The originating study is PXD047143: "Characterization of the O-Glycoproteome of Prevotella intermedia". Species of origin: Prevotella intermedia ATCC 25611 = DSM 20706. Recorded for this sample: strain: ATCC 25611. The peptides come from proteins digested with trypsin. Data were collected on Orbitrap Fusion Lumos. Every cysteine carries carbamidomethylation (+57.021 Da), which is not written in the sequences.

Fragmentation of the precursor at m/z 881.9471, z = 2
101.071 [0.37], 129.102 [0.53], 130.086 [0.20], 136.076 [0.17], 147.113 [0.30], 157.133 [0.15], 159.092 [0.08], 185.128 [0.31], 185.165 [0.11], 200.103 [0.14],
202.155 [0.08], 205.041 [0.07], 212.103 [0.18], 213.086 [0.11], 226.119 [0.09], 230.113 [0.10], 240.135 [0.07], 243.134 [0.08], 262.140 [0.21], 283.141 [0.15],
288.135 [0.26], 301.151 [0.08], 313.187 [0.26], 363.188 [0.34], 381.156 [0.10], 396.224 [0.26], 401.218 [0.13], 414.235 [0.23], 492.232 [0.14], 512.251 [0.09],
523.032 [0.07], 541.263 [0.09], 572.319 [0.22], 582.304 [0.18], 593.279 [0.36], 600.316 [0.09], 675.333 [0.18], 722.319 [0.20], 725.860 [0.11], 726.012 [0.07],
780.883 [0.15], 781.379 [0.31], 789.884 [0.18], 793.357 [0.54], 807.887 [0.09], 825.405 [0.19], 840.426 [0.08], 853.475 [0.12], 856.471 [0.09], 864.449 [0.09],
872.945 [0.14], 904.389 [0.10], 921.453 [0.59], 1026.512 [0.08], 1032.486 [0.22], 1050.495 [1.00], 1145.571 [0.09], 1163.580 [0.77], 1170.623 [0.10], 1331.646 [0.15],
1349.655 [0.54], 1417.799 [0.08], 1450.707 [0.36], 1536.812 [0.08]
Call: LAQTWIEKAETETDK
Probability correct: 99%
Modified residues: none; Monoisotopic mass: 1761.8785 Da; Precursor mass error: +0.7 ppm; Observed mass: 1761.880 Da
Matched peaks: {"y9": 1050.495, "y10": 1163.580, "y8": 921.453, "y11": 1349.655, "y7": 793.357, "y1-H2O": 129.102, "Imm-Q": 101.071, "y5": 593.279, "y12": 1450.707, "y3": 363.188, "y13-NH3²⁺": 781.379, "b2": 185.128, "y1": 147.113, "b3": 313.187, "b4-H2O": 396.224, "int TW": 288.135, "b4": 414.235, "a5": 572.319, "y9-H2O": 1032.486, "y2": 262.140, "y1-NH3": 130.086, "y6": 722.319, "y14²⁺": 825.405, "int QT-H2O": 212.103, "y13²⁺": 789.884, "y11²⁺": 675.333, "int AQT-H2O": 283.141, "y11-H2O": 1331.646, "y13-H2O²⁺": 780.883, "a2": 157.133, "int AQ": 200.103, "parent-H2O²⁺": 872.945, "y4": 492.232, "int TWI": 401.218, "y12²⁺": 725.860, "int QT": 230.113, "b10": 1170.623, "b5": 600.316, "y10-H2O": 1145.571, "Imm-W": 159.092, "int AQT": 301.151, "int IE": 243.134}